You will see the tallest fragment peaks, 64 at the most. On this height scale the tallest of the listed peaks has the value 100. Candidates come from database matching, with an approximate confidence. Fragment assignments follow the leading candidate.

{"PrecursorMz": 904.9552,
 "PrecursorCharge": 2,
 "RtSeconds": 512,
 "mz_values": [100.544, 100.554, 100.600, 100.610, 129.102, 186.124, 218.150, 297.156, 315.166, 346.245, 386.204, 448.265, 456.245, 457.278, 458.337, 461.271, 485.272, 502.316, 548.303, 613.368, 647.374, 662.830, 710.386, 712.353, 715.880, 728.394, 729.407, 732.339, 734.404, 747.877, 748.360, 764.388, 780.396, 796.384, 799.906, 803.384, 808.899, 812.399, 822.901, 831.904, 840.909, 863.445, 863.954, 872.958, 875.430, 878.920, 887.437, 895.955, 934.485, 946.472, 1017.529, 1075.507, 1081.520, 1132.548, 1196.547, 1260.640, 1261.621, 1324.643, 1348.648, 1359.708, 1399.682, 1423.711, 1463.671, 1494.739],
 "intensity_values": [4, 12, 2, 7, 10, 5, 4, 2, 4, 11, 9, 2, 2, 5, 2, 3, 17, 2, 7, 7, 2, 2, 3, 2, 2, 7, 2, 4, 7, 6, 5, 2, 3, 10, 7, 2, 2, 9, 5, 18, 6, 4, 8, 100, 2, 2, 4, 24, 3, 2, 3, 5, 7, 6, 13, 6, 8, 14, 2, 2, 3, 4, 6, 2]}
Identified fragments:
- 218.15: y2 +AK
- 346.25: y3 +K
- 461.27: y4 +D
- 548.30: y5 +S
- 647.37: y6 +V
- 734.40: y7 +S
- 863.45: y8 +E
- 934.49: y9 +A
- 1081.52: y10 +M[Oxidation]
- 1196.55: y11 +D
- 1324.64: y12 +K
- 662.83: y12(2+)
- 1423.71: y13 +V
- 712.35: y13(2+)
- 1494.74: y14 +A
- 747.88: y14(2+)
- 812.40: y15(2+) +E
- 186.12: b2 +GK
- 315.17: b3 +E
- 386.20: b4 +A
- 485.27: b5 +V
- 613.37: b6 +K
- 728.39: b7 +D
- 875.43: b8 +M[Oxidation]
- 946.47: b9 +A
- 1075.51: b10 +E
- 1261.62: b12 +SV
- 1348.65: b13 +S
- 1463.67: b14 +D
- 732.34: b14(2+)
- 796.38: b15(2+) +K
- 831.90: b16(2+) +A
- 129.10: y1-H2O
- 1017.53: y10-CH4SO
- 1132.55: y11-CH4SO
- 1260.64: y12-CH4SO
- 1359.71: y13-CH4SO
- 715.88: y14-CH4SO(2+)
- 780.40: y15-CH4SO(2+)
- 297.16: b3-H2O
- 710.39: b7-H2O
- 822.90: b16-H2O(2+)
- 457.28: a5
- 872.96: prec-CH4SO(2+)
- 895.96: prec-H2O(2+)
Interpretation: GKEAVKDM[Oxidation]AESVSDKAK
Confidence: 0.99
Not ruled out: none close
Elemental formula: C74H129N21O29S
Calculated monoisotopic mass: 1807.8986 Da
Share of listed intensity explained: 83%
Bond coverage: 15 of 16
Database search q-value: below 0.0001
Protein match: Uncharacterized protein (Amuc_0883, B2UQI1)
Residues: 37-53
Neutral mass: 1807.896 Da

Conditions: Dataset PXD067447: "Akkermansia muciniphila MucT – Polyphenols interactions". The sample originates from Akkermansia muciniphila ATCC BAA-835. Digestion of the proteins employed trypsin. Mass spectrometer Orbitrap Exploris 480, fragmentation HCD.